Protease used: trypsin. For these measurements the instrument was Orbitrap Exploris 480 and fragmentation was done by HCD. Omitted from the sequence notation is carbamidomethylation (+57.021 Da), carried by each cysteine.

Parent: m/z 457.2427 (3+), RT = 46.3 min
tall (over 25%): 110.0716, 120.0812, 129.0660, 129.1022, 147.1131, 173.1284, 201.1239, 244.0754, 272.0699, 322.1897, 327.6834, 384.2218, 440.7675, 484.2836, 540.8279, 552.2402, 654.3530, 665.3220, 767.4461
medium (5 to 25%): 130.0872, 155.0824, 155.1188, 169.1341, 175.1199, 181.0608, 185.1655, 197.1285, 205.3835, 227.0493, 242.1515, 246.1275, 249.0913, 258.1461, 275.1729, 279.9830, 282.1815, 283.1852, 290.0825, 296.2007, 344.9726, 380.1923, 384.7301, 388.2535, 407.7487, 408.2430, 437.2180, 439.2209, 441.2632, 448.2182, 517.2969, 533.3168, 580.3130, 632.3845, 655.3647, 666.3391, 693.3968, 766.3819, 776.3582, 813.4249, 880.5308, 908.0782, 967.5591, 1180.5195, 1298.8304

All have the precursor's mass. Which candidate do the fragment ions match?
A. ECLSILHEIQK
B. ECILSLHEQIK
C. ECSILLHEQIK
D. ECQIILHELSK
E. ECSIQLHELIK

Answer: A

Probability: 99%
Assigned peaks: 110.0716 -> Imm-H, 129.1022 -> y1-H2O, 130.0872 -> y1-NH3, 147.1131 -> y1, 258.1461 -> y2-NH3, 272.0699 -> b2-H2O, 275.1729 -> y2, 290.0825 -> b2, 327.6834 -> y5++, 380.1923 -> int(LHE), 384.2218 -> y6++, 388.2535 -> y3, 440.7675 -> y7++, 484.2836 -> y8++, 517.2969 -> y4, 540.8279 -> y9++, 654.3530 -> y5, 767.4461 -> y6, 880.5308 -> y7, 967.5591 -> y8